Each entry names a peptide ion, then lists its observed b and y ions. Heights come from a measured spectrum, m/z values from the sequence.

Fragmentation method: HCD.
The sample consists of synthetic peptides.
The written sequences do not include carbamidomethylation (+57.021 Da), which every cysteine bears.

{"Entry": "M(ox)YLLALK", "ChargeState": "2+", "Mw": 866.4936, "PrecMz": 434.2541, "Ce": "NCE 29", "msms": {"147.113": [98, "y1"], "260.197": [53, "y2"], "279.205": [3, "y5²⁺"], "311.106": [28, "b2"], "331.234": [63, "y3"], "424.190": [35, "b3"], "444.318": [100, "y4"], "537.274": [5, "b4"], "557.402": [90, "y5"], "608.311": [5, "b5"], "720.465": [40, "y6"]}}

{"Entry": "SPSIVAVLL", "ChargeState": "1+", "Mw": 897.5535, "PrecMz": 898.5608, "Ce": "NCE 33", "msms": {"185.092": [30, "b2"], "245.186": [9, "y2"], "272.124": [42, "b3"], "344.254": [1, "y3"], "385.208": [52, "b4"], "484.277": [62, "b5"], "555.314": [100, "b6"], "654.382": [33, "b7"], "767.466": [4, "b8"]}}

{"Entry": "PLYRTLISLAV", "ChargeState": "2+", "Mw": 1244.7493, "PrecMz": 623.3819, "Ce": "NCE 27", "msms": {"118.086": [16, "y1"], "189.123": [70, "y2"], "211.144": [10, "b2"], "302.207": [7, "y3"], "372.724": [11, "b6²⁺"], "374.207": [1, "b3"], "389.239": [9, "y4"], "429.266": [26, "b7²⁺"], "472.782": [100, "b8²⁺"], "502.324": [3, "y5"], "529.324": [56, "b9²⁺"], "530.309": [4, "b4"], "564.842": [48, "b10²⁺"], "631.356": [2, "b5"], "716.455": [2, "y7"], "744.440": [14, "b6"], "857.524": [43, "b7"], "872.556": [2, "y8"], "944.556": [61, "b8"], "1035.620": [10, "y9"], "1057.641": [62, "b9"], "1128.678": [22, "b10"], "1148.704": [2, "y10"]}}

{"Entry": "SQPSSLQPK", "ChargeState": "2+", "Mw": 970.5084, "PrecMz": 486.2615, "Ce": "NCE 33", "msms": {"147.113": [37, "y1"], "216.098": [45, "b2"], "244.166": [28, "y2"], "372.224": [5, "y3"], "378.716": [35, "y7²⁺"], "485.308": [4, "y4"], "572.340": [13, "y5"], "659.372": [29, "y6"], "756.425": [100, "y7"]}}

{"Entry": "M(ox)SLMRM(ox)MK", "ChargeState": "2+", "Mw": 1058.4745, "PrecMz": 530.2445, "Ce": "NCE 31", "msms": {"147.113": [100, "y1"], "235.075": [53, "b2"], "278.153": [29, "y2"], "348.159": [29, "b3"], "391.672": [26, "b6²⁺"], "413.211": [26, "y6²⁺"], "425.189": [6, "y3"], "456.727": [55, "y7²⁺"], "581.290": [9, "y4"], "712.330": [61, "y5"], "782.336": [25, "b6"], "825.414": [48, "y6"], "912.446": [53, "y7"], "913.376": [45, "b7"]}}

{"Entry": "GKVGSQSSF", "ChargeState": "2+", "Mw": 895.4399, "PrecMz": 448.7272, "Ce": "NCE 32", "msms": {"166.086": [100, "y1"], "186.124": [31, "b2"], "253.118": [33, "y2"], "285.192": [13, "b3"], "342.214": [7, "b4"], "429.246": [5, "b5"], "557.304": [10, "b6"], "644.336": [12, "b7"], "731.368": [12, "b8"]}}

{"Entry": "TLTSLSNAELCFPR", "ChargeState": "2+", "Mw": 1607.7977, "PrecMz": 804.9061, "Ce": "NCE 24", "msms": {"175.119": [2, "y1"], "215.139": [26, "b2"], "272.172": [28, "y2"], "316.187": [11, "b3"], "403.219": [8, "b4"], "419.240": [20, "y3"], "516.303": [10, "b5"], "547.258": [2, "y9²⁺"], "579.271": [21, "y4"], "603.335": [5, "b6"], "603.800": [2, "y10²⁺"], "647.316": [1, "y11²⁺"], "692.355": [24, "y5"], "697.840": [22, "y12²⁺"], "754.382": [2, "y13²⁺"], "788.415": [9, "b8"], "821.397": [34, "y6"], "892.435": [26, "y7"], "917.457": [3, "b9"], "1006.477": [36, "y8"], "1030.542": [2, "b10"], "1093.510": [100, "y9"], "1190.572": [2, "b11"], "1206.594": [18, "y10"], "1293.626": [21, "y11"], "1394.673": [19, "y12"]}}

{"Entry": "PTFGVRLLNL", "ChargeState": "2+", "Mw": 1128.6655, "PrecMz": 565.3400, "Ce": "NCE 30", "msms": {"132.102": [14, "y1"], "199.108": [47, "b2"], "246.145": [14, "y2"], "442.771": [7, "b8²⁺"], "499.793": [20, "b9²⁺"], "502.266": [4, "b5"], "628.414": [10, "y5"], "658.367": [7, "b6"], "727.482": [7, "y6"], "771.451": [6, "b7"], "784.504": [47, "y7"], "884.535": [19, "b8"], "931.572": [100, "y8"], "998.578": [12, "b9"], "1032.620": [57, "y9"]}}

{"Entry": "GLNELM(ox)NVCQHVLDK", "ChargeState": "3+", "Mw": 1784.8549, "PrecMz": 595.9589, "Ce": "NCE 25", "msms": {"147.113": [5, "y1"], "171.113": [16, "b2"], "262.140": [5, "y2"], "285.156": [6, "b3"], "375.224": [5, "y3"], "414.198": [6, "b4"], "450.224": [5, "y7²⁺"], "474.292": [2, "y4"], "499.758": [2, "y8²⁺"], "556.779": [10, "y9²⁺"], "611.351": [3, "y5"], "630.297": [35, "y10²⁺"], "686.839": [45, "y11²⁺"], "739.410": [2, "y6"], "751.361": [25, "y12²⁺"], "808.382": [100, "y13²⁺"], "899.440": [8, "y7"], "1112.552": [4, "y9"], "1259.587": [2, "y10"]}}

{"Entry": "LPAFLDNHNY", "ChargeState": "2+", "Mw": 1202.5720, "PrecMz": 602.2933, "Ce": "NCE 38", "msms": {"182.081": [16, "y1"], "211.144": [100, "b2"], "282.181": [44, "b3"], "296.124": [29, "y2"], "388.172": [2, "y6²⁺"], "429.250": [31, "b4"], "433.183": [89, "y3"], "461.706": [2, "y7²⁺"], "542.334": [2, "b5"], "545.751": [24, "y9²⁺"], "547.226": [51, "y4"], "657.361": [7, "b6"], "662.253": [58, "y5"], "771.404": [9, "b7"], "775.337": [67, "y6"], "908.462": [2, "b8"], "922.405": [78, "y7"], "993.442": [78, "y8"], "1090.495": [18, "y9"]}}